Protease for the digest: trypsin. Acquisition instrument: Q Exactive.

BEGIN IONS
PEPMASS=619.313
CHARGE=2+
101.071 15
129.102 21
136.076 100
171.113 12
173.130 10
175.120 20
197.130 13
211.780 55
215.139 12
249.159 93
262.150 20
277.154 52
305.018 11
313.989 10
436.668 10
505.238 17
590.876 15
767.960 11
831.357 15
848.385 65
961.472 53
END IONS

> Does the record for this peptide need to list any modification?
Nope.

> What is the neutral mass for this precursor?
Subtract 1.00728 from the m/z and multiply the result by 2: 1236.611 Da.

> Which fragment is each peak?
| m/z | ion |
|---|---|
| 175.12 | y1 +R |
| 262.15 | y2 +S |
| 505.24 | y5 +GGE |
| 848.39 | y8 +SQQ |
| 961.47 | y9 +L |
| 277.15 | b2 +YL |
| 831.36 | y8-NH3 |
| 249.16 | a2 |
| 101.07 | immonium Q |
| 136.08 | immonium Y |

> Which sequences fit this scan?
YLLSQQGGESR
Assignment confidence: firm

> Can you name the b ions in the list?
b2.

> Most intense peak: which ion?
The signal at m/z 136.076 corresponds to immonium Y, namely the immonium ion of tyrosine.